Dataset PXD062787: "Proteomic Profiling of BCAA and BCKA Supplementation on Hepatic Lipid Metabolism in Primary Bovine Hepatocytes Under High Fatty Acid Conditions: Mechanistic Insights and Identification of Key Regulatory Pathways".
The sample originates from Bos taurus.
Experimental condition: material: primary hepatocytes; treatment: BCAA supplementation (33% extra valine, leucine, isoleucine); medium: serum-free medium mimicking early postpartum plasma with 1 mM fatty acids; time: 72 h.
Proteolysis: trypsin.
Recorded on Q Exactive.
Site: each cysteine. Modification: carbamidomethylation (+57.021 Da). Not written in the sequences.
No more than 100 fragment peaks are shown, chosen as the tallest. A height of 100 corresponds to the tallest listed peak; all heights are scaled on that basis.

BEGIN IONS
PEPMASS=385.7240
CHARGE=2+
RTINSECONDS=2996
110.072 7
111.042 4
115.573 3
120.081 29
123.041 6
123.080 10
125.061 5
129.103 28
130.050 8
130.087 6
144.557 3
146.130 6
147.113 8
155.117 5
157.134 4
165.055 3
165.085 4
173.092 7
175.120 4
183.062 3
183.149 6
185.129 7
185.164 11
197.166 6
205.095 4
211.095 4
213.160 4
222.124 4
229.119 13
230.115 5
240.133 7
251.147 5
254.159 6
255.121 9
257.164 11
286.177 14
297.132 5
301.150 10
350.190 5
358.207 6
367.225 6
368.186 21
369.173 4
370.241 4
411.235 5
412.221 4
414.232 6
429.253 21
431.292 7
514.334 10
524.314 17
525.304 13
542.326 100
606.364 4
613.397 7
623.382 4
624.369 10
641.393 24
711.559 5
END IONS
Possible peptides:
  EVQAVPK - low, 55%
  other - low, 45%
Measured neutral mass: 769.433 Da
Fragment assignments:
  129.103 y1-H2O
  130.087 y1-NH3
  147.113 y1
  229.119 b2
  525.304 y5-NH3
  542.326 y5
  624.369 y6-NH3
  641.393 y6